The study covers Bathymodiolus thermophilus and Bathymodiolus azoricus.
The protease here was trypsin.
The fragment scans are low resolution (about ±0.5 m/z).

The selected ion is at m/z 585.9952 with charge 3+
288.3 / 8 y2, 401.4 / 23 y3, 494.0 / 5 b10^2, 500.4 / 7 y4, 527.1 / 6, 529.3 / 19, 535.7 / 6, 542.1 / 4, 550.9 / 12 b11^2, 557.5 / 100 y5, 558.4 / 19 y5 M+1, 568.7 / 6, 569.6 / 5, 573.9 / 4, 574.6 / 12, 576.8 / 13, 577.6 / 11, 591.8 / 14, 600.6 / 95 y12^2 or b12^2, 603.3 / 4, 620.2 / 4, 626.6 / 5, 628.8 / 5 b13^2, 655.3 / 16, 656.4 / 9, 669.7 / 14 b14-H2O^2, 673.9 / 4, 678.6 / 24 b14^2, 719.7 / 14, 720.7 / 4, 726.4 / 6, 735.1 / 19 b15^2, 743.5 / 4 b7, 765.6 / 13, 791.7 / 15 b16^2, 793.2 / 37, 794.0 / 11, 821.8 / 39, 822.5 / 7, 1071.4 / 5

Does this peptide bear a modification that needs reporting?
No modification to report.

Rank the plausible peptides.
KLLDSGEAGDNVGVLLR
Probability: 90%

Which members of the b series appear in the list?
b7, b10, b11, b13, b14, b15 and b16.

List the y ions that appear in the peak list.
y2, y3, y4 and y5.

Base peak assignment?
mz=557.5; ion=y5; description=the last 5 residues (GVLLR), charge 1+

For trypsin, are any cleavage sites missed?
The number of missed sites is 1: after K1.